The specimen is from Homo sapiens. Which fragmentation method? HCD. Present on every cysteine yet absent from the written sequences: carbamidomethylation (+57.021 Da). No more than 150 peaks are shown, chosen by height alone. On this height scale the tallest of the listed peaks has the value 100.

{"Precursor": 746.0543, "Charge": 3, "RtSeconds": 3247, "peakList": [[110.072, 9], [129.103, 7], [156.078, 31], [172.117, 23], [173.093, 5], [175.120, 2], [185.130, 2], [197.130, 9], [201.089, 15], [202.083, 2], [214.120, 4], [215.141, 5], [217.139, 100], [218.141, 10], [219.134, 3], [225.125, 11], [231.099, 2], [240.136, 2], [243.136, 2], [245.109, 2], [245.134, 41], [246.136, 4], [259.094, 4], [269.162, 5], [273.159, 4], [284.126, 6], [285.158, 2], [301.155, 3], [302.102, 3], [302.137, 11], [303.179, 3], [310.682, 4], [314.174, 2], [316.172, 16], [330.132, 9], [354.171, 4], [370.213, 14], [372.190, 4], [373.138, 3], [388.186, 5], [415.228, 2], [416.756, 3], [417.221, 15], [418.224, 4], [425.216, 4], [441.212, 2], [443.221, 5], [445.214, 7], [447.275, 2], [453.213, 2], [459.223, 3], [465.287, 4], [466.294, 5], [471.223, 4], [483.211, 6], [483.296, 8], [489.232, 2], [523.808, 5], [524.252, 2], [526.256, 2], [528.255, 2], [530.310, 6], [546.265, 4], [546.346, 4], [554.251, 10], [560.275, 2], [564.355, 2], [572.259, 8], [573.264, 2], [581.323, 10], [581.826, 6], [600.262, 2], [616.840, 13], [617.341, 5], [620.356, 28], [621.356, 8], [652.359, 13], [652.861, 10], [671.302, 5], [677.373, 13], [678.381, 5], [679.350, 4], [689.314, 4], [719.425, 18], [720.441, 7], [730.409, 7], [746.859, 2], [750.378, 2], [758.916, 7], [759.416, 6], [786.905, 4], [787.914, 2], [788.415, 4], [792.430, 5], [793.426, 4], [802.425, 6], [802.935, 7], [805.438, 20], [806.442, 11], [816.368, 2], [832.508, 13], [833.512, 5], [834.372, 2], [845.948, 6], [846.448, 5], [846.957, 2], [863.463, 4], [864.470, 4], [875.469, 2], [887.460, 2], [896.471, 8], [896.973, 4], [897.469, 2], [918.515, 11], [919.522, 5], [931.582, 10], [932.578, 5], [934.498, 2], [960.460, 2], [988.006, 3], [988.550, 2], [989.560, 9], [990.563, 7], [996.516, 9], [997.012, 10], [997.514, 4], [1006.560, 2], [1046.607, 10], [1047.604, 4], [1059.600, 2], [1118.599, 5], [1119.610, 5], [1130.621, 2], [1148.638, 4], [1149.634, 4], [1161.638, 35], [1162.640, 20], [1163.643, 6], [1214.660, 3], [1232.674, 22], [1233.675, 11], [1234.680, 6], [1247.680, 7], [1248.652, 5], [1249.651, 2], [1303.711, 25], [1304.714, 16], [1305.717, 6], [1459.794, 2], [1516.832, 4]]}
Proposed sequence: MIAETSSGGVAAN(deam)DVIVHITLH 99%
Formula: C96H158N26O33S
Theoretical neutral mass: 2235.1205 Da
Error: +9.2 ppm
Intensity explained: 70%
Source protein: Aldehyde dehydrogenase, dimeric NADP-preferring (ALDH3A1, P30838)
Protein's organism: Homo sapiens
Measured neutral mass: 2235.141 Da
Order taken from the database: M1-I2
Ions assigned:
  217.139 a2
  245.134 b2
  1161.638 y10
  156.078 y1
  620.356 y5
  1303.711 y12
  1232.674 y11
  1162.640 y10 13C
  719.425 y6
  316.172 b3
  1304.714 y12 13C
  417.221 a4
  201.089 AE internal
  370.213 y3
  652.359 y12^2+
  832.508 y7
  616.840 y11^2+
  1233.675 y11 13C
  302.137 AET internal
  931.582 y8
  652.861 y12^2+ 13C
  997.012 y20^2+ 13C
  218.141 a2 13C
  1046.607 y9
  581.323 y10^2+
  330.132 N(deam)DV internal
  996.516 y20^2+
  110.072 imm H
  197.130 IT-H2O internal
  621.356 y5 13C
  896.471 y18^2+
  483.296 y4
  730.409 y14^2+
  445.214 b4
  758.916 y15^2+
  1305.717 y12 13C2
  284.126 AET-H2O internal
  802.425 y16^2+
  759.416 y15^2+ 13C
  1234.680 y11 13C2
  845.948 y17^2+
  1163.643 y10 13C2
  581.826 y10^2+ 13C
  846.448 y17^2+ 13C
  215.141 IT internal
  173.093 AE-CO internal
  466.294 y8^2+
  833.512 y7 13C
  617.341 y11^2+ 13C
  269.162 y2
  932.578 y8 13C
  523.808 y9^2+
  465.287 y4-H2O
  997.514 y20^2+ 13C2
  310.682 y5^2+
  214.120 GGV internal
  1047.604 y9 13C
  246.136 b2 13C
  418.224 a4 13C
  546.265 b5
  1516.832 y15
  896.973 y18^2+ 13C
  301.155 SGGV internal
  1214.660 y11-H2O
  988.006 y20-NH3^2+
  373.138 AAN(deam)D internal
  302.102 AN(deam)D internal
  416.756 y7^2+
  285.158 GGVA internal
  231.099 ET internal
  314.174 IAE internal
  185.130 IA internal
  834.372 b9
  846.957 y17^2+ 13C2
  887.460 y18-H2O^2+
  897.469 y18^2+ 13C2
  1459.794 y14
  528.255 b5-H2O
  202.083 SGG internal
  816.368 b9-H2O